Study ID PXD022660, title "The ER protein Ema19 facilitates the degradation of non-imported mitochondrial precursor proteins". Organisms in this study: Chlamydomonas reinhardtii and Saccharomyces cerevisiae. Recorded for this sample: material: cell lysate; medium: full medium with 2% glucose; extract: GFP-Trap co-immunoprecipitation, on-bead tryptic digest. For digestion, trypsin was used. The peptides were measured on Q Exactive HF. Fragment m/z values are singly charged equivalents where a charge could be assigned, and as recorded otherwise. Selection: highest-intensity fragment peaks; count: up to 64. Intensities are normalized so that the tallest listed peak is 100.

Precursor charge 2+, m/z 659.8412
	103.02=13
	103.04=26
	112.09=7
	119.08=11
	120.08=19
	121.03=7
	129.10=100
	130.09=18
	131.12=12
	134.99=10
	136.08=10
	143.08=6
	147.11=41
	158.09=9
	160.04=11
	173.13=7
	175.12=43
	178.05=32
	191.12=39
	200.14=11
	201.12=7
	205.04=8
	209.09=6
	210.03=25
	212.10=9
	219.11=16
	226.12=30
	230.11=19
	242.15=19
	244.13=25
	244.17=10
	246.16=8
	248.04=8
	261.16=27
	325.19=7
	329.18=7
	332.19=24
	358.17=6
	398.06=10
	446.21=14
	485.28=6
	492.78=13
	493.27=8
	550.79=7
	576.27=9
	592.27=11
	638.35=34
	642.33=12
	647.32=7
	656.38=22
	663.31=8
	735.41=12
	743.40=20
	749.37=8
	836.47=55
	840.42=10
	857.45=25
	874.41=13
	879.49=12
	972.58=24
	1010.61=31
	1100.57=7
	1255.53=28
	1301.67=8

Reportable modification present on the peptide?
None.

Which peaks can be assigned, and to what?
129.10 -> y1-18; 147.11 -> y1; 191.12 -> a2; 261.16 -> y2; 857.45 -> y8; 244.13 -> y2-17; 332.19 -> y3; 656.38 -> y6; 743.40 -> y7; 120.08 -> imm(F); 130.09 -> y1-17; 219.11 -> b2; 874.41 -> b8; 840.42 -> y8-17; 576.27 -> b5; 493.27 -> y9(2+); 663.31 -> b6; 325.19 -> int(PNI); 550.79 -> y10(2+); 1100.57 -> y10

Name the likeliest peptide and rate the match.
AFDKNSPNIANK
Certainty: 0.99

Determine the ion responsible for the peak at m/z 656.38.
What appears at m/z 656.38 is y6, namely the last 6 residues (PNIANK), charge 1+.

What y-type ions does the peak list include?
y1, y2, y3, y6, y7, y8, y9 and y10.